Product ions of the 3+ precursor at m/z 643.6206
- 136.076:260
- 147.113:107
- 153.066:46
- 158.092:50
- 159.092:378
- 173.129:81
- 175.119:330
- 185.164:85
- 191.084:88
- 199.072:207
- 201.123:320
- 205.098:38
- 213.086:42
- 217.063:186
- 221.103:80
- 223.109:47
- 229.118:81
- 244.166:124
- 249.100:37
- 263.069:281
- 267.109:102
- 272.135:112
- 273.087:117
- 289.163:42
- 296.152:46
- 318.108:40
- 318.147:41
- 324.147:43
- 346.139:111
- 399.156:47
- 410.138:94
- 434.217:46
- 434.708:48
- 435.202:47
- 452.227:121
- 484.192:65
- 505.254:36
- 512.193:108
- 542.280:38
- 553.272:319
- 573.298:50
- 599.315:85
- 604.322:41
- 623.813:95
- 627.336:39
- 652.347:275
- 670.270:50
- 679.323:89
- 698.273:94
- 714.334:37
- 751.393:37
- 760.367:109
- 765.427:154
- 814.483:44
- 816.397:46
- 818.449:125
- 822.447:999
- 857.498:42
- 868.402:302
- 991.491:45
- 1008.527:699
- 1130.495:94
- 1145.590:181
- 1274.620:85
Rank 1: M[+15.9949]DFGGMEHWGLVTYNR [0.99]
Backbone bonds with an ion: 12 of 15
Protein match: Aminopeptidase (DPMN_193970, A0A9D3Y1E4)
Location: 387-402
Protein's organism: Dreissena polymorpha
Residues the ladder does not order: M1-D2, G4-M6
Identified fragments:
ion	m/z
y1	175.12
y2	289.16
y3	452.23
y4	553.27
y5	652.35
y6	765.43
y7	822.45
y8	1008.53
y9	1145.59
y9^2+	573.30
y10	1274.62
y13^2+	760.37
b2	263.07
b3	410.14
y1-NH3	158.09
y2-NH3	272.14
y3-H2O	434.22
y3-NH3	435.20
y8-NH3	991.49
b2-CH4SO	199.07
b3-CH4SO	346.14
int. VT-CO	173.13
int. VT	201.12
int. FG	205.10
int. EH-H2O	249.10
int. EH	267.11
int. HW-CO	296.15
int. HW	324.15
immonium Y	136.08
immonium W	159.09

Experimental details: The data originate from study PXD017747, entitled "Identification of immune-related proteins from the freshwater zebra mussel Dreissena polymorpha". Sample source (organism): Dreissena polymorpha. The enzyme used for digestion was trypsin. Run on Q Exactive HF.